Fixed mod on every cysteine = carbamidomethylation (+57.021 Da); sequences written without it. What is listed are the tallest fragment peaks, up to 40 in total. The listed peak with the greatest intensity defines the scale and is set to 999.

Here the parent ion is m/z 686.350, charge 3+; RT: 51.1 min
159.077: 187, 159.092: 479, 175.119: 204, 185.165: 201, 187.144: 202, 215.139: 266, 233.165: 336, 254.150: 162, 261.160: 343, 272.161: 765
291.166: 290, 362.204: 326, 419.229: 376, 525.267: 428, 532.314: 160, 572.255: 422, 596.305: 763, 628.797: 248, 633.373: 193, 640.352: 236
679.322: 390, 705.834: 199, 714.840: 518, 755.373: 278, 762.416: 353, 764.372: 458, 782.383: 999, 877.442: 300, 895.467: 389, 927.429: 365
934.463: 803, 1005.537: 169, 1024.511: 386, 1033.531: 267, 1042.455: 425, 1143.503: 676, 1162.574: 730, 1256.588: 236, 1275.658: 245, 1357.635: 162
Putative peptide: YRVTLEN[Deamidated]GVEIWAYASGK (99%)
Mods: deamidation on N7 | Formula: C94H141N23O29 | Monoisotopic mass: 2056.0266 Da | Cleavages seen: 11 of 17 | Precursor neutral mass: 2056.028 Da
Assigned peaks:
159.077: 187 AS internal, 159.092: 479 immonium W, 175.119: 204 none, 185.165: 201 none, 187.144: 202 TL-CO internal, 215.139: 266 TL internal, 233.165: 336 none, 254.150: 162 none, 261.160: 343 none, 272.161: 765 none
291.166: 290 y3, 362.204: 326 y4, 419.229: 376 none, 525.267: 428 y5, 532.314: 160 none, 572.255: 422 none, 596.305: 763 y6, 628.797: 248 none, 633.373: 193 b5, 640.352: 236 none
679.322: 390 none, 705.834: 199 none, 714.840: 518 none, 755.373: 278 none, 762.416: 353 b6, 764.372: 458 y7-H2O, 782.383: 999 y7, 877.442: 300 b7, 895.467: 389 y8, 927.429: 365 none
934.463: 803 b8, 1005.537: 169 a9, 1024.511: 386 y9, 1033.531: 267 b9, 1042.455: 425 none, 1143.503: 676 none, 1162.574: 730 b10, 1256.588: 236 none, 1275.658: 245 b11, 1357.635: 162 none

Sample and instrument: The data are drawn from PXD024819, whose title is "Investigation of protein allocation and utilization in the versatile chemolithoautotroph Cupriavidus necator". Organism: Cupriavidus necator H16. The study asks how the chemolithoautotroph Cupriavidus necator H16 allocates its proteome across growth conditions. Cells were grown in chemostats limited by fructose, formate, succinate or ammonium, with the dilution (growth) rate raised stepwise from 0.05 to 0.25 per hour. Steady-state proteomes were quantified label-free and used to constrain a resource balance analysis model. Digestion of the proteins employed trypsin. MS/MS on Q Exactive HF, fragmentation by HCD.